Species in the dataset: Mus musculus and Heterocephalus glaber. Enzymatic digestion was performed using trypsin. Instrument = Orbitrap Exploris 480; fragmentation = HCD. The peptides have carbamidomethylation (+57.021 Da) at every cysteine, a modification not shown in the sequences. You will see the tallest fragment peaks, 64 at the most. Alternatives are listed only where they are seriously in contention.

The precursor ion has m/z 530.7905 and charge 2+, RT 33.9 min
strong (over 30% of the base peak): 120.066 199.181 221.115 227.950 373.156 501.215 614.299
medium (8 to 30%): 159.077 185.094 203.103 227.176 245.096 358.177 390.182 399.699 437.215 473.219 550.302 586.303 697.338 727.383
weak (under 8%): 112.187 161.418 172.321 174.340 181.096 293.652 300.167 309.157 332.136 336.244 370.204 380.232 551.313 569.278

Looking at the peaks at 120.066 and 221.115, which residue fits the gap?
The two peaks differ by 101.049; this matches threonine (T), residue mass 101.048.

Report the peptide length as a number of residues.
9 residues long.

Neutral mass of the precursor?
First m/z − 1.00728, then × 2: 1059.566 Da.

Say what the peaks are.
120.066 y1
221.115 y2
227.176 b2
727.383 b6
203.103 y2-18
199.181 a2
358.177 internal-IPM[Oxidation]
373.156 internal-PM[Oxidation]Q
501.215 internal-PM[Oxidation]QQ
614.299 internal-PM[Oxidation]QQI

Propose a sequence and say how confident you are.
LIPM[Oxidation]QQITT
Estimated confidence: 0.99
Lower-ranked matches: none in contention

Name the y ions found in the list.
y1 and y2.